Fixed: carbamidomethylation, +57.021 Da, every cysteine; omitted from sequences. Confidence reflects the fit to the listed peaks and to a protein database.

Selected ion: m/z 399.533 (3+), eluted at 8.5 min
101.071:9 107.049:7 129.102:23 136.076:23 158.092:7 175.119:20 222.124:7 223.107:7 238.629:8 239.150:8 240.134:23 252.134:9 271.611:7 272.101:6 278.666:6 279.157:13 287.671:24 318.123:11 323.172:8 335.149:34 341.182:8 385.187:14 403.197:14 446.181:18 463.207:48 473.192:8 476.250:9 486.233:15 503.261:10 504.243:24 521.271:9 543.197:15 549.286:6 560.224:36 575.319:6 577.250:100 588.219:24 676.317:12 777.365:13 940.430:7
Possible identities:
* QKYTVNQCR (very high)
Molecular formula: C49H81N17O16S; Monoisotopic mass: 1195.5768 Da; Bonds covered: 7 of 8; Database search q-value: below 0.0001; Source protein: Ceruloplasmin (CP, P00450); Measured neutral mass: 1195.577 Da
Assigned peaks:
y1	175.119
y2	335.149
y3	463.207
y4	577.250
y5	676.317
y6	777.365
y7	940.430
b4	521.271
y1-NH3	158.092
y2-NH3	318.123
y3-NH3	446.181
y4-NH3	560.224
b2-H2O	239.150
b2-NH3	240.134
b3-NH3	403.197
b4-H2O	503.261
b4-NH3	504.243
b4-H2O(2+)	252.134
a1	101.071
immonium Y	136.076

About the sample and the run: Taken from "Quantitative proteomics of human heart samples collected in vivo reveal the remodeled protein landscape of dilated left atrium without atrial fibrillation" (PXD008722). Species sampled: Homo sapiens. enzyme=trypsin. Acquired on Q Exactive with HCD.